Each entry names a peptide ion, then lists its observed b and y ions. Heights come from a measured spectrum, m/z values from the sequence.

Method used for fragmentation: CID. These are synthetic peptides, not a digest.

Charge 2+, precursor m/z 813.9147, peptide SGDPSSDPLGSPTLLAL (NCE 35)
260.09 71 (b3), 316.22 119 (y3)
429.31 48 (y4), 444.17 119 (b5)
530.35 24 (y5), 531.20 167 (b6)
627.41 476 (y6), 646.23 999 (b7)
714.44 262 (y7), 743.28 48 (b8)
771.46 262 (y8), 856.37 452 (b9)
913.39 309 (b10), 981.60 571 (y10)
1000.42 357 (b11), 1096.62 143 (y11)
1097.47 48 (b12), 1183.66 95 (y12)
1198.52 71 (b13), 1311.61 285 (b14)
1367.74 71 (y14), 1424.69 285 (b15)
1495.73 48 (b16)

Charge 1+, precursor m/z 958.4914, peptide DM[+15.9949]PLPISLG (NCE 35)
360.12 10 (b3), 473.21 130 (b4)
486.29 480 (y5), 570.26 20 (b5)
599.38 10 (y6), 683.34 290 (b6)
696.43 519 (y7), 770.38 210 (b7)
843.46 340 (y8), 883.46 999 (b8)

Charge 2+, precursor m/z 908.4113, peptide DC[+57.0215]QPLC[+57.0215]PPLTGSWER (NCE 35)
276.06 10 (b2), 404.12 40 (b3)
501.18 10 (b4), 614.26 60 (b5)
634.29 50 (y5), 706.85 110 (y12^2)
735.34 70 (y6), 770.88 90 (y13^2)
774.29 480 (b6), 850.90 20 (y14^2)
871.34 10 (b7), 945.48 20 (y8)
1042.53 999 (y9), 1081.48 60 (b9)
1182.53 30 (b10), 1202.56 170 (y10)
1315.65 10 (y11), 1326.58 10 (b12)
1412.70 260 (y12), 1641.70 10 (b14)

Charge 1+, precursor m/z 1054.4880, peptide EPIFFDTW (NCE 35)
421.17 19 (y3), 487.26 77 (b4)
568.24 115 (y4), 634.32 307 (b5)
715.31 423 (y5), 749.35 173 (b6)
828.39 38 (y6), 850.40 999 (b7)
925.45 38 (y7)

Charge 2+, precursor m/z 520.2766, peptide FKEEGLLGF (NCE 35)
166.09 320 (y1), 223.11 559 (y2)
267.63 30 (b4^2), 276.17 50 (b2)
336.19 340 (y3), 405.21 120 (b3)
409.23 30 (b7^2), 437.74 250 (b8^2)
446.74 120 (y8^2), 449.28 40 (y4)
506.30 150 (y5), 534.26 120 (b4)
591.28 30 (b5), 635.34 100 (y6)
704.36 480 (b6), 764.38 40 (y7)
817.45 999 (b7), 874.47 569 (b8)